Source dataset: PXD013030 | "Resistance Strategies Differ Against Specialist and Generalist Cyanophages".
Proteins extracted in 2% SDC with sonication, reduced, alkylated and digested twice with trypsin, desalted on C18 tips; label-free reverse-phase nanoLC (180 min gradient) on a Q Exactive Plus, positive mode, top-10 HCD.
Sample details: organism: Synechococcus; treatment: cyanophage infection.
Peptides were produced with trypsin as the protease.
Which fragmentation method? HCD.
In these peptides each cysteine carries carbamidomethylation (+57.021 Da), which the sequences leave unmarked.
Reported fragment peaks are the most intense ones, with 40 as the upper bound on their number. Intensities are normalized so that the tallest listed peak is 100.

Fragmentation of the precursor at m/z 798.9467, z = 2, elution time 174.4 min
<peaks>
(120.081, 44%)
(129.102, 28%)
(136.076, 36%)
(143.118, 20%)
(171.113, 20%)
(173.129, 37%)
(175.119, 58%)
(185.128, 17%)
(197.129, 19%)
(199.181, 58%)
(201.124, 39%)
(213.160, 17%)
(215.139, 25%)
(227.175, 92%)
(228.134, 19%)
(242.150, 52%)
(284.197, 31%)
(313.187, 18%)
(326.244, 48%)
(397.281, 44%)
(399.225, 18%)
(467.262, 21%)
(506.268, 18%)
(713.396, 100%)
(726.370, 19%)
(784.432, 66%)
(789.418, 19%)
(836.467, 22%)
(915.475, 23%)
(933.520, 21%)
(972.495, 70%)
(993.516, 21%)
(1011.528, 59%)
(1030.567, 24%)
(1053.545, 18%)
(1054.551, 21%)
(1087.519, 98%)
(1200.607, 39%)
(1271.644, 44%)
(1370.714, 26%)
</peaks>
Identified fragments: 143.12 -> internal VA-CO, 171.11 -> internal VA, 175.12 -> y1, 185.13 -> internal AL, 199.18 -> a2, 213.16 -> internal IV, 227.18 -> b2, 284.20 -> internal IVA, 313.19 -> internal QAL, 326.24 -> b3, 397.28 -> b4, 399.23 -> internal VALD, 713.40 -> y6, 784.43 -> y7, 915.48 -> y8, 972.50 -> y9, 1087.52 -> y10, 1200.61 -> y11, 1271.64 -> y12, 1370.71 -> y13
Plausible peptides:
1) IIVALDGMAPEQALR (very strong)
Molecular formula: C70H121N19O21S | Theoretical neutral mass: 1595.8705 Da | Error: +5.2 ppm | Bond coverage: 9 of 14 | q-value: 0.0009 | Measured neutral mass: 1595.879 Da